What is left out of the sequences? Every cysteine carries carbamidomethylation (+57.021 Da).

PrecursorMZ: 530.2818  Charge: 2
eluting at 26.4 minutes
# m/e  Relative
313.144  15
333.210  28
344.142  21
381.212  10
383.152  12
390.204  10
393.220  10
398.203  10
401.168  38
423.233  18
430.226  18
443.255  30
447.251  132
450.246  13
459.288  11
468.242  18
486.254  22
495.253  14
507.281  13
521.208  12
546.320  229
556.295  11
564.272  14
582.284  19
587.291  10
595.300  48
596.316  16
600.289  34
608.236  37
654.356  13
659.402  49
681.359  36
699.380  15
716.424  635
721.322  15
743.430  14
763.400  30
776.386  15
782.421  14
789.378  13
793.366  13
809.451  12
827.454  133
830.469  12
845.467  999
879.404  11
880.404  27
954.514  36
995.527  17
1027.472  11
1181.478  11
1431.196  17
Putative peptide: DVEGIVNSVK
Reliability: confident
Formula: C45H78N12O17
Calculated mass: 1058.5608 Da
Mass error: -11.1 ppm
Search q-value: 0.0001
Measured neutral mass: 1058.549 Da
Termini: one end was not made by the enzyme
Ion assignments:
845.467 → y(8)
716.424 → y(7)
546.320 → y(5)
827.454 → y(8)-H2O
447.251 → y(4)
659.402 → y(6)
595.300 → b(6)-H2O
333.210 → y(3)
344.142 → b(3)
423.233 → y(8)(2+)
430.226 → y(4)-NH3
383.152 → b(4)-H2O

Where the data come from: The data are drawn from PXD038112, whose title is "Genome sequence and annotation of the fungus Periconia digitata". The origin of the sample is Periconia digitata. The digestion used trypsin. The measurements were made on timsTOF Pro.